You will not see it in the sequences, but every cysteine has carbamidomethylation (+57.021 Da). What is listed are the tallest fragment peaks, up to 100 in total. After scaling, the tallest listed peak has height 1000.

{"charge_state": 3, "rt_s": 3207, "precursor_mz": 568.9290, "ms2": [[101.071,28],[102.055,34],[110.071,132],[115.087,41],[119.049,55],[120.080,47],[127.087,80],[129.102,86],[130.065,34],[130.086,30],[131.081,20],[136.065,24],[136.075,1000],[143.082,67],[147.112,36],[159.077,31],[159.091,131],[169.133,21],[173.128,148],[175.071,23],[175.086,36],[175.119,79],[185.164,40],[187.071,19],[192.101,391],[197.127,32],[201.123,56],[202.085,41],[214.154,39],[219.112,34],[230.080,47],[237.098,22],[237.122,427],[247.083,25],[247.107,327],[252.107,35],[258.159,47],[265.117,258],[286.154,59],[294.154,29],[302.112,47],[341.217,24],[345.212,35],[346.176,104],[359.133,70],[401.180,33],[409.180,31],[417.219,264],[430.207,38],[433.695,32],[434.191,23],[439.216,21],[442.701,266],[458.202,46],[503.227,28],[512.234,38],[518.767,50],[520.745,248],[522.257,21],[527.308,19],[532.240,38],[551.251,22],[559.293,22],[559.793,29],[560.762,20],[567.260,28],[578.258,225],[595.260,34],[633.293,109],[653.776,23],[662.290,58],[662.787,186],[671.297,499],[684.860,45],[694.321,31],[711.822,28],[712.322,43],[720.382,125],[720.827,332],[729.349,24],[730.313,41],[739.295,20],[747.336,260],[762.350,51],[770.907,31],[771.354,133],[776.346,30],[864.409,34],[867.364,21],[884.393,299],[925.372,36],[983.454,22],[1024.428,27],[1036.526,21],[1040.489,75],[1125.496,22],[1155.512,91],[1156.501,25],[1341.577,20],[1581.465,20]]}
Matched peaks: 175.119 y1, 417.219 y4, 532.240 y5, 633.293 y6, 747.336 y7, 884.393 y8, 442.701 y8^2, 983.454 y9, 1040.489 y10, 520.745 y10^2, 1155.512 y11, 578.258 y11^2, 1341.577 y12, 671.297 y12^2, 720.827 y13^2, 771.354 y14^2, 265.117 b2, 730.313 y7-NH3, 867.364 y8-NH3, 433.695 y8-H2O^2, 434.191 y8-NH3^2, 512.234 y10-NH3^2, 662.290 y12-H2O^2, 662.787 y12-NH3^2, 711.822 y13-H2O^2, 712.322 y13-NH3^2, 762.350 y14-H2O^2, 247.107 b2-H2O, 346.176 b3-H2O, 1156.501 b10-NH3, 237.122 a2, 159.077 internal-DA-CO, 173.128 internal-TV-CO, 187.071 internal-DA, 201.123 internal-TV, 252.107 internal-HN, 258.159 internal-VW-CO, 286.154 internal-VW, 294.154 internal-GVH, 302.112 internal-WD, 359.133 internal-WDG, 401.180 internal-VWD, 409.180 internal-DGVH, 458.202 internal-VWDG, 110.071 imm. H, 136.075 imm. Y, 159.091 imm. W
Rank 1: YTVWDGVHNTDAGNR, 99%
Modifications: none
Molecular formula: C73H105N23O25
Precursor error: -0.0 ppm
Share of listed intensity explained: 75%
Backbone bonds with an ion: 12 of 14
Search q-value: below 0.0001

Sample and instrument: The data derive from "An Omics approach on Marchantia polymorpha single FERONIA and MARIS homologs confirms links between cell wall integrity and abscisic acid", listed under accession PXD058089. The sample under study is from Marchantia polymorpha. Recorded for this sample: run type: fraction series; material: thallus with rhizoids; pooled conditions: Tak-1, Tak-2, Mpfer-1, Mpmri-1; extract: strong cation exchange fractionation; fraction: SCX fraction 8. Protein digestion was performed with trypsin. Spectra were acquired by HCD fragmentation; the instrument was Q Exactive Plus.